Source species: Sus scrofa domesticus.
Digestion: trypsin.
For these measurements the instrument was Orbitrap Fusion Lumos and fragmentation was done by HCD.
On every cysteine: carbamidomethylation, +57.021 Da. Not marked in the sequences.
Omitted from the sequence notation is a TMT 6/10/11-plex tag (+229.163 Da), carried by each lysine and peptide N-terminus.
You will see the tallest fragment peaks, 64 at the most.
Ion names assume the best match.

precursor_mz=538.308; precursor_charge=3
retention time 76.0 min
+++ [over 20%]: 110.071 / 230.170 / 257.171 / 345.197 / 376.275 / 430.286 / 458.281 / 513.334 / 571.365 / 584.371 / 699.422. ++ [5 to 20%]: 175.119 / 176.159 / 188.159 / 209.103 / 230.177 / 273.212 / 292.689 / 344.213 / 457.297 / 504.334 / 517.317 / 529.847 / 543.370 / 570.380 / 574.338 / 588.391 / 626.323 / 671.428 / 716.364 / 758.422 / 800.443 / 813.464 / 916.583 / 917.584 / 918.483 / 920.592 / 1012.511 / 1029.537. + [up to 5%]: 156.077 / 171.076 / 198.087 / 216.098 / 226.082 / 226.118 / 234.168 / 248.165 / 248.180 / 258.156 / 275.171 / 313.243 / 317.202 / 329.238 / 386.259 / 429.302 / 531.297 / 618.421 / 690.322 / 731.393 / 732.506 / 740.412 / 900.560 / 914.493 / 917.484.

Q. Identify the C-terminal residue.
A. K (lysine).

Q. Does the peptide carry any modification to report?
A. None.

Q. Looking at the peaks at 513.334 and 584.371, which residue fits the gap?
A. For a gap of 71.037, the match is alanine (A), with residue mass 71.037.

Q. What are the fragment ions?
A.
376.275,y1 +K
513.334,y2 +H
257.171,y2++
584.371,y3 +A
292.689,y3++
800.443,y5 +TD
914.493,y6 +N
345.197,b1 +D
458.281,b2 +L
571.365,b3 +L
699.422,b4 +Q
813.464,b5 +N
1029.537,b7 +TD
1012.511,b7-NH3
317.202,a1
430.286,a2
543.370,a3
671.428,a4
198.087,int(NT-H2O)
209.103,int(AH)
216.098,int(NT)
110.071,H immonium
230.170,intact tag

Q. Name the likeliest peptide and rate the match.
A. DLLQNTDAHK (near certain)